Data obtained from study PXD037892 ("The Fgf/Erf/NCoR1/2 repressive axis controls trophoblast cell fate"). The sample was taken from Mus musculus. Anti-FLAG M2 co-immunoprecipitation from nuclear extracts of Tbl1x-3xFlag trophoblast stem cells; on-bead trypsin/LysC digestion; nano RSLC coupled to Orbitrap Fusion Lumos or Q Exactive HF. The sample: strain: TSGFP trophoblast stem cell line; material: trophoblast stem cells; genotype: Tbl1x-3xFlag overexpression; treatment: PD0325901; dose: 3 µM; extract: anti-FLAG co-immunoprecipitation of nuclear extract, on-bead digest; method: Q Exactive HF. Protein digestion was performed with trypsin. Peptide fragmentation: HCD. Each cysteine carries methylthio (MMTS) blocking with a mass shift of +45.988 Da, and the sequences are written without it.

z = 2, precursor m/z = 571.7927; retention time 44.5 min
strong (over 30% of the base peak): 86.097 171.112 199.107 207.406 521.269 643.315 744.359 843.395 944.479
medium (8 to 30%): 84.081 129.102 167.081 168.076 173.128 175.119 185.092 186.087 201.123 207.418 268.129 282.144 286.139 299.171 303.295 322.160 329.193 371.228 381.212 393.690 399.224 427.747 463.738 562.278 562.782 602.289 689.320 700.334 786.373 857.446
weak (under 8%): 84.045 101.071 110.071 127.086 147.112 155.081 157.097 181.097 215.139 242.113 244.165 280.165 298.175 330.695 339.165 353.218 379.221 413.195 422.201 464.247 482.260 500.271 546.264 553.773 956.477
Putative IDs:
1. TPSITPQQDR (confidence 0.99)
Mods: none | Formula: C47H79N15O18 | Bonds covered: 7 of 9 | From protein: Rho GTPase-activating protein 11A (Arhgap11a, Q80Y19)
Ions assigned: 84.045 = immonium Q-NH3 | 86.097 = immonium L/I | 101.071 = immonium Q | 157.097 = int PS-CO | 167.081 = int PS-H2O | 171.112 = a2 | 173.128 = int SI-CO | 175.119 = y1 | 181.097 = b2-H2O | 185.092 = int PS | 199.107 = b2 | 201.123 = int SI | 215.139 = int IT | 268.129 = b3-H2O | 280.165 = int PSI-H2O | 286.139 = b3 | 298.175 = int PSI | 322.160 = y5++ | 371.228 = a4 | 381.212 = b4-H2O | 399.224 = b4 | 463.738 = y8-H2O++ | 482.260 = b5-H2O | 500.271 = b5 | 521.269 = y9++ | 546.264 = y4 | 562.782 = precursor-H2O++ | 643.315 = y5 | 744.359 = y6 | 857.446 = y7 | 944.479 = y8